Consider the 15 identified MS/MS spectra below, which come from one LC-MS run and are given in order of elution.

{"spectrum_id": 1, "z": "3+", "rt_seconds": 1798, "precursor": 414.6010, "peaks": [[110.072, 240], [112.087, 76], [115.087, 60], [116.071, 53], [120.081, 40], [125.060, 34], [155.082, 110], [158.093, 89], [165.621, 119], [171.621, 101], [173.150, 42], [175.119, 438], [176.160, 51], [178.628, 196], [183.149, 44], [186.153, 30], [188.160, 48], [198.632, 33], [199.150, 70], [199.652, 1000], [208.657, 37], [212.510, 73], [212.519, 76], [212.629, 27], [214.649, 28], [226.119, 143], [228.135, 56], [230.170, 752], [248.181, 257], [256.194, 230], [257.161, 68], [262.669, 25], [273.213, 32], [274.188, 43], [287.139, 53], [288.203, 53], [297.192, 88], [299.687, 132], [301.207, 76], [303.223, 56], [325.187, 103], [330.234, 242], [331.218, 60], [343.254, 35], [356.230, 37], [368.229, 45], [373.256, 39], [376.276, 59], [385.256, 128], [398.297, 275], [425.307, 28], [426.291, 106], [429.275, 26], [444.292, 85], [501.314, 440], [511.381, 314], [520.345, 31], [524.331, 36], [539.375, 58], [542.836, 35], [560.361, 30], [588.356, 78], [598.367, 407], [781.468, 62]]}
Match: (+229.16)-TIGSIRPLR [high, 99%]
Modified residues: a TMT 6/10/11-plex tag on the N-terminus; Theoretical neutral mass: 1240.7818 Da
Explained peaks: {"112.087": "imm. R-NH3", "158.093": "y1-NH3", "175.119": "y1", "230.170": "tag ion", "262.669": "y4-NH3++", "288.203": "y2", "303.223": "a1", "331.218": "b1", "368.229": "y3-NH3", "385.256": "y3", "426.291": "b2-H2O", "429.275": "b6++", "524.331": "y4-NH3", "560.361": "a4", "588.356": "b4", "781.468": "y7-NH3"}

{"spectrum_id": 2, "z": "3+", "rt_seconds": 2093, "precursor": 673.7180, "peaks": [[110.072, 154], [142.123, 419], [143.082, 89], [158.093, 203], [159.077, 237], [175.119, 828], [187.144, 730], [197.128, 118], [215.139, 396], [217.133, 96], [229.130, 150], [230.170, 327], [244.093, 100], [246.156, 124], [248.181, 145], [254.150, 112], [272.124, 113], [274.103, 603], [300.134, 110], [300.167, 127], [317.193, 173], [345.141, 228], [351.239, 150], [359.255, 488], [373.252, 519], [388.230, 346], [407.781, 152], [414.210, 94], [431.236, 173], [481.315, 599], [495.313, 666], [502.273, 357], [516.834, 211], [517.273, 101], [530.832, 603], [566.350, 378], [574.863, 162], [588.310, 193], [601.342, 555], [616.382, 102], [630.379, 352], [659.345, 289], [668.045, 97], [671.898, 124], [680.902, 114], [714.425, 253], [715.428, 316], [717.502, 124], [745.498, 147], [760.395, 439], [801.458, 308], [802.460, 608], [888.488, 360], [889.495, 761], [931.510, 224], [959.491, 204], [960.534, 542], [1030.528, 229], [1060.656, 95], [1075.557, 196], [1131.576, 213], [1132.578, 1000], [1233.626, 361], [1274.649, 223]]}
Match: (+229.16)-K(+229.16)GTPFAAQTAAEAAAR [high, 99%]
Modified residues: a TMT 6/10/11-plex tag on the N-terminus and a TMT 6/10/11-plex tag on K1; Theoretical neutral mass: 2018.1315 Da; Taxon: Synechococcus elongatus
Explained peaks: {"158.093": "y1-NH3", "175.119": "y1", "229.130": "y2-NH3", "230.170": "tag ion", "246.156": "y2", "272.124": "int AAE", "300.167": "y3-NH3", "317.193": "y3", "373.252": "b3++", "388.230": "y4", "495.313": "b5++", "517.273": "y5", "530.832": "b6++", "566.350": "b7++", "588.310": "y6", "630.379": "b8++", "659.345": "y7", "668.045": "parent-NH3+++", "671.898": "b9-H2O++", "680.902": "b9++", "717.502": "a3", "745.498": "b3", "760.395": "y8", "959.491": "y10", "1030.528": "y11", "1060.656": "b6", "1274.649": "y13"}

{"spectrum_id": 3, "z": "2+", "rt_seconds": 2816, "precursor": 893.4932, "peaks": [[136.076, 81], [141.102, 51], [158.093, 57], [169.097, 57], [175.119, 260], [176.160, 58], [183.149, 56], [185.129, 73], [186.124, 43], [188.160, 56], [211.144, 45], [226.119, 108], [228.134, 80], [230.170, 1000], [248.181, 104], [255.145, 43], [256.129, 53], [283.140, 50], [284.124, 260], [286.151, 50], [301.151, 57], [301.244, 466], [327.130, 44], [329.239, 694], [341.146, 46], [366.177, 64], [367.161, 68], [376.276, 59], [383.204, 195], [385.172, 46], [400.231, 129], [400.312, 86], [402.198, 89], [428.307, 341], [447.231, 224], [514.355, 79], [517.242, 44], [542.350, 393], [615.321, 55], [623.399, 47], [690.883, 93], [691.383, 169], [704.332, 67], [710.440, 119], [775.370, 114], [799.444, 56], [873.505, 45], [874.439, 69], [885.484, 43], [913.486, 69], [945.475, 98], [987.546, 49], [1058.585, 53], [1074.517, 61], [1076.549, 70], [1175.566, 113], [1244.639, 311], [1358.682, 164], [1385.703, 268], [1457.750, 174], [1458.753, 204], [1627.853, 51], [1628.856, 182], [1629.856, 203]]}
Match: (+229.16)-VVNPAYNALSQPQR [high, 99%]
Modified residues: a TMT 6/10/11-plex tag on the N-terminus; Theoretical neutral mass: 1784.9736 Da; Taxon: Synechococcus elongatus
Explained peaks: {"136.076": "imm. Y", "141.102": "int PA-CO", "158.093": "y1-NH3", "169.097": "int PA", "175.119": "y1", "185.129": "int AL", "226.119": "int QP", "230.170": "tag ion", "283.140": "int NPA", "286.151": "y2-NH3", "301.244": "a1", "329.239": "b1", "383.204": "y3-NH3", "400.231": "y3", "400.312": "a2", "428.307": "b2", "514.355": "a3", "517.242": "int PAYNA", "542.350": "b3", "615.321": "y5", "710.440": "b5", "799.444": "y7", "873.505": "b6", "913.486": "y8", "987.546": "b7", "1058.585": "b8", "1076.549": "y9", "1244.639": "y11", "1358.682": "y12", "1457.750": "y13", "1458.753": "y13 13C"}

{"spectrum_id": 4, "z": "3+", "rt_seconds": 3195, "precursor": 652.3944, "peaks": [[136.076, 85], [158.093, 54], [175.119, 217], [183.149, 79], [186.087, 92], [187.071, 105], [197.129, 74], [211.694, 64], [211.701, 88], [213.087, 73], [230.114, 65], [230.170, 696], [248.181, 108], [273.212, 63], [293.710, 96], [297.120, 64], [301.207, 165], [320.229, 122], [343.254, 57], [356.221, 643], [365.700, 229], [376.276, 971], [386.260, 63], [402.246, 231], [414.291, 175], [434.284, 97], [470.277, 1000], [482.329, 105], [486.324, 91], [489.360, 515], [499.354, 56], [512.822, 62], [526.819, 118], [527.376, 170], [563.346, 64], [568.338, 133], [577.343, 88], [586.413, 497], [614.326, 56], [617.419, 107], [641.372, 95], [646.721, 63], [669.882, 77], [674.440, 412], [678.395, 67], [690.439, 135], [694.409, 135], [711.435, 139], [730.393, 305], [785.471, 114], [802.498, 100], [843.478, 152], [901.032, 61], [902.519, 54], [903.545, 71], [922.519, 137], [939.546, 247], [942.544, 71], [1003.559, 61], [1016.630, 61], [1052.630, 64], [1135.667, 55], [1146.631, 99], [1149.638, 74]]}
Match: (+229.16)-LRPDIDLTQGQIK(+229.16) [high, 99%]
Modified residues: a TMT 6/10/11-plex tag on the N-terminus and a TMT 6/10/11-plex tag on K13; Theoretical neutral mass: 1954.1617 Da; Taxon: Synechococcus elongatus
Explained peaks: {"158.093": "int QG-CO", "186.087": "int QG", "213.087": "int PD", "230.114": "int TQ", "230.170": "tag ion", "343.254": "b1", "356.221": "b4++", "376.276": "y1", "470.277": "b6++", "482.329": "b2-NH3", "489.360": "y2", "499.354": "b2", "526.819": "b7++", "568.338": "b8-H2O++", "577.343": "b8++", "617.419": "y3", "641.372": "b9++", "646.721": "parent-NH3+++", "669.882": "b10++", "674.440": "y4", "694.409": "b4-NH3", "711.435": "b4", "785.471": "y5-NH3", "802.498": "y5", "903.545": "y6", "922.519": "b6-NH3", "939.546": "b6", "1016.630": "y7", "1052.630": "b7", "1135.667": "b8-H2O"}
Likely interfering peptide: (+229.16)-ALIYPDNLR/2 at m/z 652.38, with y1 175.119, y3 402.246, b2 414.291, b3 527.376, y5 614.326, b4 690.439, b6 902.519, y8 1003.559

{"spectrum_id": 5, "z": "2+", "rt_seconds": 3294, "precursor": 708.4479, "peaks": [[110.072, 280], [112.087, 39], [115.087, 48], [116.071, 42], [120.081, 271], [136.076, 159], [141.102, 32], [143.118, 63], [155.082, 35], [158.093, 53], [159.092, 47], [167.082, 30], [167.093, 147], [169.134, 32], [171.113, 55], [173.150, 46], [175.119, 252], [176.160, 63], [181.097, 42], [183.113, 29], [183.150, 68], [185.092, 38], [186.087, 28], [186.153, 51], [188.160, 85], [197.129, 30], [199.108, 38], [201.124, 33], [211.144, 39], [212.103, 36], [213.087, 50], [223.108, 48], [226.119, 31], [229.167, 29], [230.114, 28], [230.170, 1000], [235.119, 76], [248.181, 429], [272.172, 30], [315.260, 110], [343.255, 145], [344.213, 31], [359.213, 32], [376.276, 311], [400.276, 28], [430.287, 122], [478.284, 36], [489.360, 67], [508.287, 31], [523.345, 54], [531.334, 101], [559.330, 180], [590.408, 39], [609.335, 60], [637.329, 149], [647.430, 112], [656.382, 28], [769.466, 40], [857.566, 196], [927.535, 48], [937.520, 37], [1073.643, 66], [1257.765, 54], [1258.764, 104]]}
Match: (+229.16)-LSEPLGTIK(+229.16) [high, 99%]
Modified residues: a TMT 6/10/11-plex tag on the N-terminus and a TMT 6/10/11-plex tag on K9; Theoretical neutral mass: 1414.8801 Da; Taxon: Synechococcus elongatus
Explained peaks: {"230.170": "tag ion", "315.260": "a1", "343.255": "b1", "376.276": "y1", "430.287": "b2", "489.360": "y2", "531.334": "a3", "559.330": "b3", "590.408": "y3", "647.430": "y4", "656.382": "b4", "769.466": "b5", "857.566": "y6", "927.535": "b7", "1073.643": "y8"}

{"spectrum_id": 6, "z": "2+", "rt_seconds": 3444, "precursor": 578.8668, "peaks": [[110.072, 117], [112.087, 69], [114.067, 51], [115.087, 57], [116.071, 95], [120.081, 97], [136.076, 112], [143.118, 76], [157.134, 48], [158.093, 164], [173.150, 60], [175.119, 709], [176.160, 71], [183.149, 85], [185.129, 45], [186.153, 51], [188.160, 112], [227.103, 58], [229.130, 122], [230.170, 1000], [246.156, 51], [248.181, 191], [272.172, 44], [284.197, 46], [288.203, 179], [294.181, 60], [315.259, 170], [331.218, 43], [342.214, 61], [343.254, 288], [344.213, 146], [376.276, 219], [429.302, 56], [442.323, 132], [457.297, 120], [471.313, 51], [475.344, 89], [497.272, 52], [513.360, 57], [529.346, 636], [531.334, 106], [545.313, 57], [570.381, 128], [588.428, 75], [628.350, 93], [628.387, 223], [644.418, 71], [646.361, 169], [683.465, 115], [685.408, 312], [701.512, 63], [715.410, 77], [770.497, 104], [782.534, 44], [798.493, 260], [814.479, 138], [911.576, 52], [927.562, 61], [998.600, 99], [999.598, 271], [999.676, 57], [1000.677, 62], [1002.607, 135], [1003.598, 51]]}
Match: (+229.16)-LVADGLLAR [high, 99%]
Modified residues: a TMT 6/10/11-plex tag on the N-terminus; Theoretical neutral mass: 1155.7178 Da; Taxon: Synechococcus elongatus
Explained peaks: {"112.087": "imm. R-NH3", "158.093": "y1-NH3", "175.119": "y1", "229.130": "y2-NH3", "230.170": "tag ion", "246.156": "y2", "284.197": "int GLL", "315.259": "a1", "342.214": "y3-NH3", "343.254": "b1", "442.323": "b2", "513.360": "b3", "529.346": "y5", "628.387": "b4", "685.408": "b5", "715.410": "y7", "770.497": "a6", "798.493": "b6", "814.479": "y8", "911.576": "b7"}

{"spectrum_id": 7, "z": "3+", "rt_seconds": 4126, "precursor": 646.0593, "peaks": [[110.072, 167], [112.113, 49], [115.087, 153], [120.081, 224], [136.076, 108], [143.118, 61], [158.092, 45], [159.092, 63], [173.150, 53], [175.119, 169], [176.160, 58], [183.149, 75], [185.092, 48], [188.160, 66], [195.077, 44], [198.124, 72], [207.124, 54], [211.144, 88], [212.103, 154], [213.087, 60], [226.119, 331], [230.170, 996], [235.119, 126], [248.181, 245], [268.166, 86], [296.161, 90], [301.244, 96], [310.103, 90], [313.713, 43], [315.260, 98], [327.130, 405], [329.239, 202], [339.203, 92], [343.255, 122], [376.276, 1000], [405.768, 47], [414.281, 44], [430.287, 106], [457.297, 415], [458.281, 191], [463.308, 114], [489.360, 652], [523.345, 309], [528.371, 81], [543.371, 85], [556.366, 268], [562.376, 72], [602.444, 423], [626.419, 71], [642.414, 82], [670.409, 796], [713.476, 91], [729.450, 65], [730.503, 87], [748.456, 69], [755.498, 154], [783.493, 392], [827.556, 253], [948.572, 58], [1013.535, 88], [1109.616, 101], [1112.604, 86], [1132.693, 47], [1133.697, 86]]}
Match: (+229.16)-VQVNLPNDPQLLK(+229.16) [high, 99%]
Modified residues: a TMT 6/10/11-plex tag on the N-terminus and a TMT 6/10/11-plex tag on K13; Theoretical neutral mass: 1935.1559 Da; Taxon: Synechococcus elongatus
Explained peaks: {"183.149": "int LP-CO", "185.092": "int DP-CO", "198.124": "int PQ-CO", "211.144": "int LP", "212.103": "int PN", "213.087": "int DP", "226.119": "int PQ", "230.170": "tag ion", "301.244": "a1", "327.130": "int PND", "329.239": "b1", "339.203": "int PQL", "376.276": "y1", "405.768": "y5-NH3++", "414.281": "y5++", "457.297": "b2", "489.360": "y2", "528.371": "a3", "556.366": "b3", "602.444": "y3", "642.414": "a4", "670.409": "b4", "713.476": "y4-NH3", "730.503": "y4", "755.498": "a5", "783.493": "b5", "827.556": "y5", "1109.616": "b8"}

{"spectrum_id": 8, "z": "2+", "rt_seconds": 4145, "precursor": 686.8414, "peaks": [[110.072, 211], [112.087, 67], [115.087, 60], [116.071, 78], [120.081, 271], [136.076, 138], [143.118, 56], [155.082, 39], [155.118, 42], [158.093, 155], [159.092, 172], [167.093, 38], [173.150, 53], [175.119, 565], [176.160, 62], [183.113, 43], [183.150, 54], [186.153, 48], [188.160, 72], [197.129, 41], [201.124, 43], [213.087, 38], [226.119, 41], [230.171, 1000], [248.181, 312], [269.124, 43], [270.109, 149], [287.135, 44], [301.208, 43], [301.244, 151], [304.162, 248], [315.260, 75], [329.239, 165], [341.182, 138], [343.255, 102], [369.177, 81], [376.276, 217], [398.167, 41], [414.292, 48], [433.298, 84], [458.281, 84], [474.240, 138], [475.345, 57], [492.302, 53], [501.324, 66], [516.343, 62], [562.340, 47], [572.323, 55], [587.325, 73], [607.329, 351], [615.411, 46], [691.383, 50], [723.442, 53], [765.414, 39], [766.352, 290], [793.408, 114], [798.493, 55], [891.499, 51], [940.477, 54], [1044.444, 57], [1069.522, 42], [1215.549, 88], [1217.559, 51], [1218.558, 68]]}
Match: (+229.16)-VYDWFEER [high, 99%]
Modified residues: a TMT 6/10/11-plex tag on the N-terminus; Theoretical neutral mass: 1371.6662 Da; Taxon: Synechococcus elongatus
Explained peaks: {"112.087": "imm. R-NH3", "120.081": "imm. F", "136.076": "imm. Y", "158.093": "y1-NH3", "159.092": "imm. W", "175.119": "y1", "230.171": "tag ion", "287.135": "y2-NH3", "301.244": "a1", "304.162": "y2", "329.239": "b1", "492.302": "b2", "607.329": "b3", "765.414": "a4", "766.352": "y5", "793.408": "b4", "940.477": "b5", "1044.444": "y7", "1069.522": "b6"}

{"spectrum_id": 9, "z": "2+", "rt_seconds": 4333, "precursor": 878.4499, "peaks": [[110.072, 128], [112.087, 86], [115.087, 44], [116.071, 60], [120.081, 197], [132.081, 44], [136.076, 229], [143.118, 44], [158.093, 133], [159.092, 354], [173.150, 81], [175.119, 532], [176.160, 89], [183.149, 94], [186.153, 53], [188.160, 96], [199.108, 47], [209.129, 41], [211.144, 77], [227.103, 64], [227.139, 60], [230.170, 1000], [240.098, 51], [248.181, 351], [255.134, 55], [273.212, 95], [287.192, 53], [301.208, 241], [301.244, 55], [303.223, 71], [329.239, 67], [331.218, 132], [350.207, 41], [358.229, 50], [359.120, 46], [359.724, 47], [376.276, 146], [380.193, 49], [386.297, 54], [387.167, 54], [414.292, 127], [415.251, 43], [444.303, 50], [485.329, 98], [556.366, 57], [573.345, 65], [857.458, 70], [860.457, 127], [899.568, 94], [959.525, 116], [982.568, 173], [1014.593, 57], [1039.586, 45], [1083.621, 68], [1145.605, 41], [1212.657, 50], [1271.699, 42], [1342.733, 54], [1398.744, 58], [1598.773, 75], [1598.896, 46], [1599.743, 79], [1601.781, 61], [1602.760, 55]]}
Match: (+229.16)-TLETGEVWYWSR [high, 99%]
Modified residues: a TMT 6/10/11-plex tag on the N-terminus; Theoretical neutral mass: 1754.8831 Da; Taxon: Synechococcus elongatus
Explained peaks: {"112.087": "imm. R-NH3", "136.076": "imm. Y", "158.093": "y1-NH3", "159.092": "imm. W", "175.119": "y1", "230.170": "tag ion", "303.223": "a1", "331.218": "b1", "444.303": "b2", "573.345": "b3", "860.457": "b6", "959.525": "b7", "1145.605": "b8"}
Likely interfering peptide: (+229.16)-AIAAADDVTLVGAIAR/2 at m/z 878.51, with b2 414.292, b3 485.329, b4 556.366, b7 857.458, y9 899.568, y10 1014.593, y13 1271.699, y14 1342.733

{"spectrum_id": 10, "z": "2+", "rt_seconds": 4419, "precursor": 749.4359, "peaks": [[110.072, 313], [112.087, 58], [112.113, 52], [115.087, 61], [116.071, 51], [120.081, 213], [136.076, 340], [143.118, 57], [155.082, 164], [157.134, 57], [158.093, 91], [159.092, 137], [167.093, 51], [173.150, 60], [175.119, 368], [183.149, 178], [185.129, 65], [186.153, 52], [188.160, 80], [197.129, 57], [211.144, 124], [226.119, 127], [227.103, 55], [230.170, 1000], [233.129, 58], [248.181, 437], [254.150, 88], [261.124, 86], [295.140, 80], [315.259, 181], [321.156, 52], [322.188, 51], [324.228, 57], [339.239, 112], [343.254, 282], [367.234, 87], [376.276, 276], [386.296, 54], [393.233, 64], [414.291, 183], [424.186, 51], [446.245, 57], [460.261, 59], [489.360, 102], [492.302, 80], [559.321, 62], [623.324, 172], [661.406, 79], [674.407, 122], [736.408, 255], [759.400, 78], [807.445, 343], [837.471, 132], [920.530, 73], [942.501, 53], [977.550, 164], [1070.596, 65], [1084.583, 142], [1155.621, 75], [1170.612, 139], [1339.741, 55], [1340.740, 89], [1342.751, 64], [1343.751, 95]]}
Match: (+229.16)-LAPYYPILYR [high, 99%]
Modified residues: a TMT 6/10/11-plex tag on the N-terminus; Theoretical neutral mass: 1496.8594 Da; Taxon: Synechococcus elongatus
Explained peaks: {"112.087": "imm. R-NH3", "136.076": "imm. Y", "158.093": "y1-NH3", "175.119": "y1", "230.170": "tag ion", "315.259": "a1", "321.156": "y2-NH3", "324.228": "int PIL", "343.254": "b1", "386.296": "a2", "414.291": "b2", "424.186": "int PYY", "661.406": "y5", "674.407": "b4", "807.445": "y6-NH3", "837.471": "b5", "1084.583": "y8", "1155.621": "y9"}

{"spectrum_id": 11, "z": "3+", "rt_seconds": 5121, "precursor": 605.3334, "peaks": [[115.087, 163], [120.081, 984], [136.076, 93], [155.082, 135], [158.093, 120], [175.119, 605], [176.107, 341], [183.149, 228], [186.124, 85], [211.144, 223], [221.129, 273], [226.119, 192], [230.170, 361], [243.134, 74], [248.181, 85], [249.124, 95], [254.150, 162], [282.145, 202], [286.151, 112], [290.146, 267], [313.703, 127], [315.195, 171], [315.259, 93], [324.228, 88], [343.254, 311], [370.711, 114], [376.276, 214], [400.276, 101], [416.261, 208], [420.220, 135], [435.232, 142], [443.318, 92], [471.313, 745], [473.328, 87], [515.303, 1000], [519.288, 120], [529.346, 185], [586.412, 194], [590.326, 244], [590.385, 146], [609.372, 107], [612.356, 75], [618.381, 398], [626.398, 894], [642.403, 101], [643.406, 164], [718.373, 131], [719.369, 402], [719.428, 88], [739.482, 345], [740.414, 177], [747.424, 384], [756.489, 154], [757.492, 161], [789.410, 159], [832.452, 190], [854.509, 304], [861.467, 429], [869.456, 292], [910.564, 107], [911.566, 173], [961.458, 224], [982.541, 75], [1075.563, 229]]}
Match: (+229.16)-AVDPQELIEAVSSAR [high, 99%]
Modified residues: a TMT 6/10/11-plex tag on the N-terminus; Theoretical neutral mass: 1812.9784 Da
Explained peaks: {"158.093": "y1-NH3", "175.119": "y1", "230.170": "tag ion", "400.276": "b2", "420.220": "y4", "515.303": "b3", "519.288": "y5", "590.326": "y6", "612.356": "b4", "719.369": "y7", "740.414": "b5", "832.452": "y8", "869.456": "b6", "982.541": "b7"}

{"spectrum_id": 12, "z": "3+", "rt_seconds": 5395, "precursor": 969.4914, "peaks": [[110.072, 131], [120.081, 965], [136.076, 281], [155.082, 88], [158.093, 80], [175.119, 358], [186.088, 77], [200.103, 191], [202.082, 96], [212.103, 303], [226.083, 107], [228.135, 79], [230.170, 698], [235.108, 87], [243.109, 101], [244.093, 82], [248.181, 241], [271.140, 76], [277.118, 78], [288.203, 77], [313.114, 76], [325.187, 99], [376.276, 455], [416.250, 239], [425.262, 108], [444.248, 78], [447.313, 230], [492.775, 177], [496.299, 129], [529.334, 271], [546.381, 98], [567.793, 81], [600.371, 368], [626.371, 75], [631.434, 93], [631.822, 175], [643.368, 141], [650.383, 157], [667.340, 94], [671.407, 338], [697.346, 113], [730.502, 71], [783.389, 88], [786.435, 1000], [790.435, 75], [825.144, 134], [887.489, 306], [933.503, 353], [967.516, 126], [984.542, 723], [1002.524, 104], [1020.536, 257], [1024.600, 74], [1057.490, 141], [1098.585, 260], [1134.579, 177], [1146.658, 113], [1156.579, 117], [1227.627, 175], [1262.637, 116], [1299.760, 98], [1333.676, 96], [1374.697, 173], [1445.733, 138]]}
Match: (+229.16)-WLAADFSNQAQAFENPPFFAHIR [high, 99%]
Modified residues: a TMT 6/10/11-plex tag on the N-terminus; Theoretical neutral mass: 2905.4503 Da
Explained peaks: {"110.072": "imm. H", "120.081": "imm. F", "158.093": "y1-NH3", "175.119": "y1", "200.103": "int QA", "202.082": "int SN", "212.103": "int NP", "226.083": "int EN-H2O", "230.170": "tag ion", "235.108": "int FS", "243.109": "int NQ", "244.093": "int EN", "271.140": "int AQA", "277.118": "int FE", "288.203": "y2", "416.250": "b1", "425.262": "y3", "444.248": "y7++", "492.775": "y8++", "496.299": "y4", "529.334": "b2", "600.371": "b3", "643.368": "y5", "671.407": "b4", "697.346": "int PPFFAH", "786.435": "b5", "790.435": "y6", "887.489": "y7", "933.503": "b6", "967.516": "y8-NH3", "984.542": "y8", "1002.524": "b7-H2O", "1020.536": "b7", "1098.585": "y9", "1134.579": "b8", "1227.627": "y10", "1262.637": "b9", "1333.676": "b10", "1374.697": "y11", "1445.733": "y12"}

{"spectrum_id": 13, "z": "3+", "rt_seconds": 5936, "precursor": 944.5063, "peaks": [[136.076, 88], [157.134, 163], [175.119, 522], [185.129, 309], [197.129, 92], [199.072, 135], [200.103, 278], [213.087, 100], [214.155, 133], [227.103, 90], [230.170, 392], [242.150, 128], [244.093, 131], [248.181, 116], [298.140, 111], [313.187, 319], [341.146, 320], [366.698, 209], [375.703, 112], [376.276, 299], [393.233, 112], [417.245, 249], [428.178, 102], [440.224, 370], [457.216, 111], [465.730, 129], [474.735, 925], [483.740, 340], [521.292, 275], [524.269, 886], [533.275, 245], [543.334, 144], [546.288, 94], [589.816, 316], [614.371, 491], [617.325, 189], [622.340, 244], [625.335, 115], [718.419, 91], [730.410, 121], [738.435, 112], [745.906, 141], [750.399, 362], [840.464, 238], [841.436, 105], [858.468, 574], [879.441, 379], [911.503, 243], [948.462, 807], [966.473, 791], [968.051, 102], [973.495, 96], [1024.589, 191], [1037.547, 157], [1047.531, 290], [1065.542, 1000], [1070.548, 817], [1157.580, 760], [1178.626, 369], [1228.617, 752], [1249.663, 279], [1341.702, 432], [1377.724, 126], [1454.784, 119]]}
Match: (+229.16)-YQTQESVLAQLLASPDQIAELER [high, 99%]
Modified residues: a TMT 6/10/11-plex tag on the N-terminus; Theoretical neutral mass: 2830.4915 Da
Explained peaks: {"136.076": "imm. Y", "157.134": "int LA-CO", "175.119": "y1", "185.129": "int LA", "200.103": "int AQ", "213.087": "int PD", "214.155": "int QL-CO", "230.170": "tag ion", "242.150": "int QL", "244.093": "int DQ", "313.187": "int LAQ", "341.146": "int PDQ", "393.233": "b1", "417.245": "y3", "428.178": "int SPDQ", "521.292": "b2", "546.288": "y4", "617.325": "y5", "622.340": "b3", "730.410": "y6", "750.399": "b4", "840.464": "y7-H2O", "841.436": "y7-NH3", "858.468": "y7", "879.441": "b5", "948.462": "b6-H2O", "966.473": "b6", "973.495": "y8", "1037.547": "a7", "1047.531": "b7-H2O", "1065.542": "b7", "1070.548": "y9", "1157.580": "y10", "1178.626": "b8", "1228.617": "y11", "1249.663": "b9", "1341.702": "y12", "1377.724": "b10", "1454.784": "y13"}

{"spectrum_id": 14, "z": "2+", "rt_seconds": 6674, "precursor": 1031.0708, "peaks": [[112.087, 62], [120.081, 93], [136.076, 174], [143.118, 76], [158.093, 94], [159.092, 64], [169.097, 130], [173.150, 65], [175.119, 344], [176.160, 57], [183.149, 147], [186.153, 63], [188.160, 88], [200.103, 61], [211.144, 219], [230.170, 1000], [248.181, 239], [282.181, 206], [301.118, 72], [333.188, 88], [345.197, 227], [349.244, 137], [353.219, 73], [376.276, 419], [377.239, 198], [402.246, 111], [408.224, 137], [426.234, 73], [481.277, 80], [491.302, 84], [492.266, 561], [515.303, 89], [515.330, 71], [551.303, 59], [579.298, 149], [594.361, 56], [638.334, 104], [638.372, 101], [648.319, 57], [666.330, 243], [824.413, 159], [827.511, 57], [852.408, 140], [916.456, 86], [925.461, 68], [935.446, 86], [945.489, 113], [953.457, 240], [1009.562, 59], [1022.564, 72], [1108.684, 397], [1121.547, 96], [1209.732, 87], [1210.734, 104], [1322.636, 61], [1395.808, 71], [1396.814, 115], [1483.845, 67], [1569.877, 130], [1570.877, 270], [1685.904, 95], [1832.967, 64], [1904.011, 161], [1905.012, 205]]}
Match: (+229.16)-FDSSWTPALAQLLGLGR [high, 99%]
Modified residues: a TMT 6/10/11-plex tag on the N-terminus; Theoretical neutral mass: 2060.1258 Da; Taxon: Synechococcus elongatus
Explained peaks: {"112.087": "imm. R-NH3", "120.081": "imm. F", "158.093": "y1-NH3", "159.092": "imm. W", "175.119": "y1", "230.170": "tag ion", "282.181": "int PAL", "349.244": "a1", "353.219": "int PALA", "377.239": "b1", "402.246": "y4", "481.277": "int PALAQ", "492.266": "b2", "515.330": "y5", "551.303": "a3", "579.298": "b3", "594.361": "int PALAQL", "638.334": "a4", "648.319": "b4-H2O", "666.330": "b4", "824.413": "a5", "827.511": "y8", "852.408": "b5", "925.461": "a6", "935.446": "b6-H2O", "953.457": "b6", "1022.564": "parent-NH3++", "1108.684": "y11", "1121.547": "b8", "1209.732": "y12", "1210.734": "y12 13C", "1395.808": "y13", "1396.814": "y13 13C", "1569.877": "y15"}

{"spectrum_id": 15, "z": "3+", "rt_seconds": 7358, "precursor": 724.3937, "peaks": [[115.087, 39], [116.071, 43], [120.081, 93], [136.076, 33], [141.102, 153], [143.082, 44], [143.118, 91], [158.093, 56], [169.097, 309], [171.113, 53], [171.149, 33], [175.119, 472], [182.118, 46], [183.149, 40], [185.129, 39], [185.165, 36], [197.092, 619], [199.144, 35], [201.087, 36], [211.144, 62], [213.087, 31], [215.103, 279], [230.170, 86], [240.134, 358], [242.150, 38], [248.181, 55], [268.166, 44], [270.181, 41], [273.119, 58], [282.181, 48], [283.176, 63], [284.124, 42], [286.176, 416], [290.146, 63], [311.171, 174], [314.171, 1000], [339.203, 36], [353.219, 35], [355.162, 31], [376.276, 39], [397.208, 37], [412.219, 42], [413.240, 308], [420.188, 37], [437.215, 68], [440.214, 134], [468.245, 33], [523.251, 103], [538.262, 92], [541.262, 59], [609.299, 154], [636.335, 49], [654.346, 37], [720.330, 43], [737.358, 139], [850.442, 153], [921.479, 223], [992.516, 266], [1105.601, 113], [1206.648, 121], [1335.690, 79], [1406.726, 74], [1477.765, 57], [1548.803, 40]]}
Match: (+42.01)-TAVVLPAAAETLAALQATFDR [high, 99%]
Modified residues: acetylation on the N-terminus; Theoretical neutral mass: 2170.1634 Da
Explained peaks: {"115.087": "int AA-CO", "116.071": "a1", "120.081": "imm. F", "141.102": "int PA-CO", "143.082": "int AA", "143.118": "int AV-CO", "158.093": "y1-NH3", "169.097": "int PA", "171.113": "int AV", "171.149": "int VV-CO", "175.119": "y1", "183.149": "int LP-CO", "185.129": "int LA", "197.092": "b2-H2O", "199.144": "int VV", "201.087": "int AE", "211.144": "int LP", "215.103": "b2", "240.134": "int PAA", "242.150": "int LQ", "270.181": "int AVV", "273.119": "y2-NH3", "282.181": "int LPA", "286.176": "a3", "290.146": "y2", "311.171": "int PAAA", "314.171": "b3", "353.219": "int LPAA", "413.240": "b4", "420.188": "y3-NH3", "437.215": "y3", "440.214": "int PAAAE", "538.262": "y4", "541.262": "int PAAAET", "609.299": "y5", "720.330": "y6-NH3", "737.358": "y6", "850.442": "y7", "921.479": "y8", "992.516": "y9", "1105.601": "y10", "1206.648": "y11", "1335.690": "y12", "1406.726": "y13", "1477.765": "y14", "1548.803": "y15"}

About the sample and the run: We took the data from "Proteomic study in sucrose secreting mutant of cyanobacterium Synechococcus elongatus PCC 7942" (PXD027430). The sample derives from Synechococcus elongatus PCC 7942 = FACHB-805. Protein pellets digested with trypsin in ammonium bicarbonate/trifluoroethanol after TCEP/iodoacetamide; C18 StageTip cleanup; TMT labelling, pooled, SepPak cleanup; nanoLC C18 125 min gradient; Q Exactive HF-X, top-10 HCD. Conditions of this sample: strain: PCC 7942. The proteins had been digested by trypsin.